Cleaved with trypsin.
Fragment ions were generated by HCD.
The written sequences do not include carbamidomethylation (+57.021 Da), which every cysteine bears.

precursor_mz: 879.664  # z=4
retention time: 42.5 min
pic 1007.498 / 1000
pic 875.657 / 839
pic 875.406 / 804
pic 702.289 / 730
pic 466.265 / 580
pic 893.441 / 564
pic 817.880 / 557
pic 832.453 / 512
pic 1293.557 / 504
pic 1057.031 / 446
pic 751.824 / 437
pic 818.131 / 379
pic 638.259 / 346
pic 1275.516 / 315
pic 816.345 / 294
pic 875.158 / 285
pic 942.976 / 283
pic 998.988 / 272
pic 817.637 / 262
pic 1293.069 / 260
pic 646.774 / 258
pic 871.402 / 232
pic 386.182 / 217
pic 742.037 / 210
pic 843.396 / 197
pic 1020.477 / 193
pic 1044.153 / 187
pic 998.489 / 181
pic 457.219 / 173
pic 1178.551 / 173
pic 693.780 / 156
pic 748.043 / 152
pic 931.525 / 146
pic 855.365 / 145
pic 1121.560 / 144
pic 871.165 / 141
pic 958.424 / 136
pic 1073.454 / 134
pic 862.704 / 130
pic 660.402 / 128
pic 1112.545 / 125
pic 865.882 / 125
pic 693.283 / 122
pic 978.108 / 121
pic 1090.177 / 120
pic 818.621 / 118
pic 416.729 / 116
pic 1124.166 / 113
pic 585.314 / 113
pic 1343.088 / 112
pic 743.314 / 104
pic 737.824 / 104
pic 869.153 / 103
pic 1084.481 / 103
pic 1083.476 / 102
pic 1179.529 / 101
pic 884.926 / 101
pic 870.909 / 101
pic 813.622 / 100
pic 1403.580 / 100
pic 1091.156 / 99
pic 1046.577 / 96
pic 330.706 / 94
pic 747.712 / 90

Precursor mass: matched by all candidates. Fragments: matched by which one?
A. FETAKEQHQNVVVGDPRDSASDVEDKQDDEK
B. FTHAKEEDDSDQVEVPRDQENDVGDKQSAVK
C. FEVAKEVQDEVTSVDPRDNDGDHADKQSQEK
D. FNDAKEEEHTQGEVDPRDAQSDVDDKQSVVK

B, which is FTHAKEEDDSDQVEVPRDQENDVGDKQSAVK.

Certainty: high, 99%
Fragment assignments:
mz,ion
330.706,y6²⁺
386.182,b3
416.729,y8²⁺
457.219,b4
466.265,y9²⁺
585.314,b5
638.259,b11²⁺
660.402,y6
693.283,b12-H2O²⁺
693.780,b12-NH3²⁺
702.289,b12²⁺
743.314,b13-NH3²⁺
747.712,y20³⁺
748.043,y20³⁺ 13C
751.824,b13²⁺
816.345,b14²⁺
817.637,y29⁴⁺
832.453,y8
843.396,b7
865.882,b15²⁺
875.158,precursor-H2O⁴⁺
875.406,precursor-NH3⁴⁺
875.657,precursor-NH3⁴⁺ 13C
884.926,y16-NH3²⁺
893.441,y16²⁺
931.525,y9
942.976,y17²⁺
958.424,b8
998.489,y18-H2O²⁺
998.988,y18-NH3²⁺
1007.498,y18²⁺
1020.477,y27³⁺
1044.153,y28³⁺
1057.031,y19²⁺
1073.454,b9
1112.545,y20-NH3²⁺
1275.516,b11
1293.069,b22²⁺
1403.580,b12